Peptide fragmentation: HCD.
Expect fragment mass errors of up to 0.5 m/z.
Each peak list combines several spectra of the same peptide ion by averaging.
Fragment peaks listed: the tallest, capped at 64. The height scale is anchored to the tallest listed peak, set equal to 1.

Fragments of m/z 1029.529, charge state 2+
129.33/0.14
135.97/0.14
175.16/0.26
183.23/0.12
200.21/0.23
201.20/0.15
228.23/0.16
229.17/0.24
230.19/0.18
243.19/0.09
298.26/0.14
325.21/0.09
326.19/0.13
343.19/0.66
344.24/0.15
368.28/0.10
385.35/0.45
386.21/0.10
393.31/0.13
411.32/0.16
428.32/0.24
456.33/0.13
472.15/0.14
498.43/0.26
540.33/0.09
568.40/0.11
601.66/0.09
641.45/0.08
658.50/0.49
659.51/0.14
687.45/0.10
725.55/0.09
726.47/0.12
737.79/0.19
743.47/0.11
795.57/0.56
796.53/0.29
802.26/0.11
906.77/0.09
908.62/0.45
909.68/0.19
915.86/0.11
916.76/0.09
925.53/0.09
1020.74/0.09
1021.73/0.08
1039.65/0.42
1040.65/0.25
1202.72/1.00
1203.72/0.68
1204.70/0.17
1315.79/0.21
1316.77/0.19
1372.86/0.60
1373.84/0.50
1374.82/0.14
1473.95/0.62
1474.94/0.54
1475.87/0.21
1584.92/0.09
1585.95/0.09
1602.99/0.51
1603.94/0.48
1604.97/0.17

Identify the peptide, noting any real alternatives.
* LDNIETGIYMLHC(+57.02)LPLR (confident, 99%)

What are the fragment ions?
| m/z | ion |
|---|---|
| 175.16 | y1 |
| 385.35 | y3 |
| 498.43 | y4 |
| 658.50 | y5 |
| 795.57 | y6 |
| 908.62 | y7 |
| 1039.65 | y8 |
| 1202.72 | y9 |
| 1315.79 | y10 |
| 1372.86 | y11 |
| 1473.95 | y12 |
| 1602.99 | y13 |
| 802.26 | y13^2 |
| 915.86 | y15^2 |
| 229.17 | b2 |
| 343.19 | b3 |
| 456.33 | b4 |
| 743.47 | b7 |
| 368.28 | y3-NH3 |
| 641.45 | y5-NH3 |
| 1584.92 | y13-H2O |
| 325.21 | b3-H2O |
| 326.19 | b3-NH3 |
| 568.40 | b5-NH3 |
| 725.55 | b7-H2O |
| 726.47 | b7-NH3 |
| 428.32 | a4 |
| 1020.74 | precursor-H2O^2 |
| 386.21 | y3 iso1 |
| 659.51 | y5 iso1 |
| 796.53 | y6 iso1 |
| 909.68 | y7 iso1 |
| 1040.65 | y8 iso1 |
| 1203.72 | y9 iso1 |
| 1316.77 | y10 iso1 |
| 1373.84 | y11 iso1 |
| 1474.94 | y12 iso1 |
| 1585.95 | y13-H2O iso1 |
| 1603.94 | y13 iso1 |

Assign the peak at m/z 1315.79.
mz=1315.79; ion=y10; description=the last 10 residues (IYMLHCLPLR), charge 1+

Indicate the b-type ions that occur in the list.
b2, b3, b4 and b7.

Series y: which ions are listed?
y1, y3, y4, y5, y6, y7, y8, y9, y10, y11, y12, y13 and y15.

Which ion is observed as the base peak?
For m/z 1202.72, the assignment is y9: the last 9 residues (YMLHCLPLR), charge 1+.